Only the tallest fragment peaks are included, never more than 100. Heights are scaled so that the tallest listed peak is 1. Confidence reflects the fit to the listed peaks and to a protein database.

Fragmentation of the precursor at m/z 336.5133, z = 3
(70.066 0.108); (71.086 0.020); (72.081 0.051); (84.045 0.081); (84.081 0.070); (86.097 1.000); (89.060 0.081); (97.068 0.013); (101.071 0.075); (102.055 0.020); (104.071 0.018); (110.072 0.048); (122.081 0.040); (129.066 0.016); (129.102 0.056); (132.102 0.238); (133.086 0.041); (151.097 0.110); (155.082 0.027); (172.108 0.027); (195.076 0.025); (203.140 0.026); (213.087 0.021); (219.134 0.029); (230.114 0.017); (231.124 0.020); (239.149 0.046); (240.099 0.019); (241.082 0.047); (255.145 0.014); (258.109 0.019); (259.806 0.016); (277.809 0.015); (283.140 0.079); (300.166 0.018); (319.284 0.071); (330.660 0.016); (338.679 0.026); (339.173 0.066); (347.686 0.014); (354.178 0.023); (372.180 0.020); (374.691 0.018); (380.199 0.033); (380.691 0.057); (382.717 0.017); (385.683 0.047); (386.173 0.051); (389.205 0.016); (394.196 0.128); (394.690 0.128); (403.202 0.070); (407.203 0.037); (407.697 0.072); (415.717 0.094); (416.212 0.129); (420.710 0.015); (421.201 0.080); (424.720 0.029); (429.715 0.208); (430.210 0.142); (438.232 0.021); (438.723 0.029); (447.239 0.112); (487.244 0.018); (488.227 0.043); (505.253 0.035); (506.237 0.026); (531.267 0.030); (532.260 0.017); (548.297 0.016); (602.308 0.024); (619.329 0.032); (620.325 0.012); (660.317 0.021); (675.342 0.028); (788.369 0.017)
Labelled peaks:
  132.10 y1
  203.14 y2
  258.11 b2
  339.17 b6++
  403.20 b7++
  438.72 b8++
  240.10 b2-H2O
  241.08 b2-NH3
  505.25 b4-H2O
  506.24 b4-NH3
  602.31 b5-H2O
  660.32 b6-NH3
  330.66 b6-NH3++
  788.37 b7-NH3
  394.20 b7-H2O++
  394.69 b7-NH3++
  429.72 b8-H2O++
  430.21 b8-NH3++
  101.07 a1
  230.11 a2
  155.08 internal PG
  283.14 internal PGQ
  354.18 internal PGQA
  70.07 imm(P)
  84.05 imm(E-H2O)
  84.08 imm(K-NH3)
  86.10 imm(L/I)
  102.06 imm(E)
  110.07 imm(H)
Best match: QEKHPGQAL (99%)
Modifications: none
Theoretical neutral mass: 1006.5196 Da
Bonds covered: 4 of 8
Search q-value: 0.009
Organism: Homo sapiens
Order not fixed by the main ion series: Q1-E2, K3-G6

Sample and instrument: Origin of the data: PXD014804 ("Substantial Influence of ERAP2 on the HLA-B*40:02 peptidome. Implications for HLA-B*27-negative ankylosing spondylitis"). The sample was prepared from Homo sapiens. Sample details: strain: HMy2.C1R transfected with HLA-B*40:02; material: B lymphoblastoid cells; extract: HLA class I-bound peptides (W6/32 immunoaffinity, acid elution). Undigested sample; no protease applied. For these measurements the instrument was Q Exactive and fragmentation was done by HCD.